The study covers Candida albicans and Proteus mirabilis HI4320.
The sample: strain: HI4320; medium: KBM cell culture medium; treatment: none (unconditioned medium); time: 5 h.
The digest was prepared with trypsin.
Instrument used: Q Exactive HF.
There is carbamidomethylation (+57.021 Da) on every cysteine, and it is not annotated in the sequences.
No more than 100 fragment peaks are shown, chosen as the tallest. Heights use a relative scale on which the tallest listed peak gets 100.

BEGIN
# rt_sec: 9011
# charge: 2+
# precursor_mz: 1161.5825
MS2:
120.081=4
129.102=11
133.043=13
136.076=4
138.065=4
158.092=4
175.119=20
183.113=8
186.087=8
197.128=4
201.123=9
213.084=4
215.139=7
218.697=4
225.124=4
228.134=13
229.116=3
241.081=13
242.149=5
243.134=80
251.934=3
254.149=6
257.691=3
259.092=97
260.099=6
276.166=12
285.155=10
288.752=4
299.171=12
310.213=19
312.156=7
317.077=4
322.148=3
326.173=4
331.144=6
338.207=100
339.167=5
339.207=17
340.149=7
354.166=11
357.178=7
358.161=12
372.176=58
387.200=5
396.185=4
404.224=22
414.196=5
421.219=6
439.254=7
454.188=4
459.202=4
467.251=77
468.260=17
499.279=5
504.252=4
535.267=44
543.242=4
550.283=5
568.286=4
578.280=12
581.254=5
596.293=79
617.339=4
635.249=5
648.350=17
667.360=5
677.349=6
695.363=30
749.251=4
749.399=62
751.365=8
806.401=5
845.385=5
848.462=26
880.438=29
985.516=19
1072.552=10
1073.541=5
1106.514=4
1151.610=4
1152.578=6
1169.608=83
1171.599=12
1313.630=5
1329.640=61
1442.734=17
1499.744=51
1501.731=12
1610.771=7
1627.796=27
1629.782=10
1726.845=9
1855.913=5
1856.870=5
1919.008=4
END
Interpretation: [-17.0265]-QLLEEVQGICPSHVTIMQTR (almost certain)
Mods: cyclisation to pyroglutamate on the N-terminus | Theoretical neutral mass: 2321.1508 Da | Precursor mass error: -0.1 ppm | Explained intensity: 85% | Bonds covered: 18 of 19 | Observed mass: 2321.150 Da | Residues whose order the peaks leave open: Q1-L2
What each peak is: 133.04 [immonium C(cam)]; 158.09 [y1-NH3]; 175.12 [y1]; 183.11 [int VT-H2O]; 186.09 [int QG]; 197.13 [a2]; 201.12 [int VT]; 215.14 [int TI]; 225.12 [b2]; 228.13 [int VQ]; 229.12 [int EV]; 241.08 [int EE-H2O]; 243.13 [int LE]; 259.09 [int EE]; 276.17 [y2]; 285.16 [int VQG]; 299.17 [int QGI]; 310.21 [a3]; 322.15 [int PSH]; 331.14 [int GIC]; 338.21 [b3]; 339.17 [int EVQ-H2O]; 340.15 [int EEV-H2O]; 354.17 [int LEE-H2O]; 357.18 [int EVQ]; 358.16 [int EEV]; 372.18 [int LEE]; 387.20 [y3-NH3]; 404.22 [y3]; 414.20 [int EVQG]; 421.22 [int PSHV]; 439.25 [a4]; 459.20 [int QGIC]; 467.25 [b4]; 535.27 [y4]; 578.28 [b5-H2O]; 596.29 [b5]; 648.35 [y5]; 677.35 [b6-H2O]; 695.36 [b6]; 749.40 [y6]; 806.40 [b7-NH3]; 848.46 [y7]; 880.44 [b8]; 985.52 [y8]; 1072.55 [y9]; 1151.61 [y10-H2O]; 1152.58 [prec-H2O(2+)]; 1169.61 [y10]; 1329.64 [y11]; 1442.73 [y12]; 1499.74 [y13]; 1610.77 [y14-NH3]; 1627.80 [y14]; 1726.85 [y15]; 1855.91 [y16]